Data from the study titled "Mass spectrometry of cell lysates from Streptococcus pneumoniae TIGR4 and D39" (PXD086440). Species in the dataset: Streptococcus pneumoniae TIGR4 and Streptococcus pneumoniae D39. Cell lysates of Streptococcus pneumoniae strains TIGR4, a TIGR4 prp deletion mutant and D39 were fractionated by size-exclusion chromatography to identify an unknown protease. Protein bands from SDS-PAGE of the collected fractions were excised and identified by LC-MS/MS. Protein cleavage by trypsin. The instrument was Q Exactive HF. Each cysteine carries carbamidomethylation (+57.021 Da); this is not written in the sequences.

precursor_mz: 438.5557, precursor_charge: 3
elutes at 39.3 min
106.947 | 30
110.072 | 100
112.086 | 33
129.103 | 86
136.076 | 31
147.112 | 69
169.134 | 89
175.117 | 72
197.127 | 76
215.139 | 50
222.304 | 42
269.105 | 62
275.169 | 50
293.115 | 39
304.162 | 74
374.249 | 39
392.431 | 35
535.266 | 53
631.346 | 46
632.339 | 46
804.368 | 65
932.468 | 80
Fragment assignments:
mz,ion
175.117,y1 +R
304.162,y2 +E
804.368,y6
932.468,y7 +K
535.266,y8^2 +H
110.072,H immonium
112.086,R-17 immonium
Leading candidate: IMHKEELEER
Posterior probability: 99%
Chemical formula: C55H92N16O19S
Calculated mass: 1312.6445 Da
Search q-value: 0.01
From protein: Catabolite control protein A (ccpA, A0A0H2ZQ65)
Measured neutral mass: 1312.645 Da
Residues the ladder does not order: I1-M2, E5-E8